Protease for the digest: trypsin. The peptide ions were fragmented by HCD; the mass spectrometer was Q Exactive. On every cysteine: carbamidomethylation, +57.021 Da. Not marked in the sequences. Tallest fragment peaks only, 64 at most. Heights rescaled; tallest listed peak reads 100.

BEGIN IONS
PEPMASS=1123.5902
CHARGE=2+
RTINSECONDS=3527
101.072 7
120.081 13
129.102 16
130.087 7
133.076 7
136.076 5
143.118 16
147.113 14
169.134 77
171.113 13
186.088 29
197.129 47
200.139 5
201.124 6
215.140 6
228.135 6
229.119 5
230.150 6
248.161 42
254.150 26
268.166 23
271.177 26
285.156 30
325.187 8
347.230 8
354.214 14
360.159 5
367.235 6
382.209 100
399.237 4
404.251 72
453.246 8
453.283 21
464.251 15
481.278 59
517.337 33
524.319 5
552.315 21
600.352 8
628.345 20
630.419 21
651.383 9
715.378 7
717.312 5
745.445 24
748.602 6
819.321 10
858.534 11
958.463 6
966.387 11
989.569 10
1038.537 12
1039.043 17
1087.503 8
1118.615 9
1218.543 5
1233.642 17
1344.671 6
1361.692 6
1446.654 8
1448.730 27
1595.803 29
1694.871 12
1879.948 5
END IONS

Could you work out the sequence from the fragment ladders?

A precursor at m/z 1123.5902 with charge 2+ means a neutral mass of 2245.166 Da.

y-ion ladder, read starting at the C-terminus, from H2O plus a proton (19.018):
y1 147.113: +128.095 = K
y2 248.161: +101.048 = T
y3 347.230: +99.069 = V
y4 404.251: +57.021 = G
y5 517.337: +113.086 = L/I
y6 630.419: +113.082 = L/I
y7 745.445: +115.026 = D
y8 858.534: +113.089 = L/I
y9 989.569: +131.035 = M
y10 1118.615: +129.046 = E
y11 1233.642: +115.027 = D
y12 1361.692: +128.050 = Q
y13 1448.730: +87.038 = S
y14 1595.803: +147.073 = F
y15 1694.871: +99.068 = V
y17 1879.948: +185.077 = possibly A + N, or G + Q
Final y -> MH+: 366.23 = a gap, left open

b series | from N-terminus | start H+ (1.007):
b2 171.113: +170.106 = possibly A + V, or G + L/I
b3 268.166: +97.053 = P
b4 367.235: +99.069 = V
b6 552.315: +185.080 = possibly A + N, or G + Q
b7 651.383: +99.068 = V

These singly charged ions give only part of the sequence: (170.106 Da)PV(185.080 Da)VFSQDEMLDLLGVTK. Any L could be I.

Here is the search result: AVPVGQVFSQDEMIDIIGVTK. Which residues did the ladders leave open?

170.106: AV, 170.106 by calculation
185.080: GQ, 185.080 by calculation
The whole peptide comes to 2245.166 Da, against 2245.166 measured.

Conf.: 0.99
Ions assigned:
| m/z | ion |
|---|---|
| 147.113 | y1+ |
| 248.161 | y2+ |
| 347.230 | y3+ |
| 404.251 | y4+ |
| 517.337 | y5+ |
| 630.419 | y6+ |
| 745.445 | y7+ |
| 858.534 | y8+ |
| 989.569 | y9+ |
| 1118.615 | y10+ |
| 1233.642 | y11+ |
| 1361.692 | y12+ |
| 1448.730 | y13+ |
| 1595.803 | y14+ |
| 1694.871 | y15+ |
| 1879.948 | y17+ |
| 1038.537 | y19++ |
| 171.113 | b2+ |
| 268.166 | b3+ |
| 367.235 | b4+ |
| 552.315 | b6+ |
| 651.383 | b7+ |
| 129.102 | y1-H2O+ |
| 130.087 | y1-NH3+ |
| 230.150 | y2-H2O+ |
| 1344.671 | y12-NH3+ |
| 143.118 | a2+ |
| 524.319 | a6+ |
| 169.134 | internal VP-CO |
| 186.088 | internal GQ |
| 197.129 | internal VP |
| 200.139 | internal QV-CO |
| 201.124 | internal VT |
| 228.135 | internal QV |
| 229.119 | internal ID |
| 254.150 | internal PVG |
| 285.156 | internal VGQ |
| 360.159 | internal MID |
| 382.209 | internal PVGQ |
| 481.278 | internal PVGQV |
| 628.345 | internal PVGQVF |
| 101.072 | Q immonium |
| 120.081 | F immonium |
| 1039.043 | y19++ 13C |